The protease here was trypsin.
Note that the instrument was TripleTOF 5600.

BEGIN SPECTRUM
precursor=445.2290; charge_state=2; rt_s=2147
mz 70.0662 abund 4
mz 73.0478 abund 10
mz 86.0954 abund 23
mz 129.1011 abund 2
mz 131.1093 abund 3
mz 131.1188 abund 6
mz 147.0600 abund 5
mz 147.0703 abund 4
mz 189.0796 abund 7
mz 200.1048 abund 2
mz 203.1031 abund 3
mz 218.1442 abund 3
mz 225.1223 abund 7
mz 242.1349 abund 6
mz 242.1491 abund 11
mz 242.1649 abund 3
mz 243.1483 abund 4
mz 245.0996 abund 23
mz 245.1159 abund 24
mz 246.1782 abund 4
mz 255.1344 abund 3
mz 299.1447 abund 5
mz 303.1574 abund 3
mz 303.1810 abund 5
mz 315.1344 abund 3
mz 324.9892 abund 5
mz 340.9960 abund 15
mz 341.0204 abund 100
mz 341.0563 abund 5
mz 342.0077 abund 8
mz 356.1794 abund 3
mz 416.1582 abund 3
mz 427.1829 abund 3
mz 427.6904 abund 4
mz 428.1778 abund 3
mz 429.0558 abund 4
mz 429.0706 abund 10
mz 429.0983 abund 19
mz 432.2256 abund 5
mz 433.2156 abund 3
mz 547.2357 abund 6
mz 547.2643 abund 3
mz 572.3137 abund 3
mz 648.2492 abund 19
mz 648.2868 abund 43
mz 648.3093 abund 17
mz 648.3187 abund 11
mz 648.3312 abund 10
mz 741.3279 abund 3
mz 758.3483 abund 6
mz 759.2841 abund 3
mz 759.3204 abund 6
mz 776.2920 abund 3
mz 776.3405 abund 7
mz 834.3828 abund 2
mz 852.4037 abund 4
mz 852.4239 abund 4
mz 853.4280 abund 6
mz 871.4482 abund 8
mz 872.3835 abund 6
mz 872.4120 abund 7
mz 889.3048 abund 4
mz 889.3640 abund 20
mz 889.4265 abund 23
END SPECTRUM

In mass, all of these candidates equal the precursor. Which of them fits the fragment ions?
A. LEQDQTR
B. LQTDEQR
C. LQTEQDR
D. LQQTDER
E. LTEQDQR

B - LQTDEQR.

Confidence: 99%
Fragment annotation:
ion	m/z
y2	303.1810
y3	432.2256
y4	547.2357
y5	648.2868
y6	776.3405
b2	242.1491
y6-H2O	758.3483
y6-NH3	759.3204
b2-NH3	225.1223
p	889.4265
imm. L/I	86.0954
b2 13C	243.1483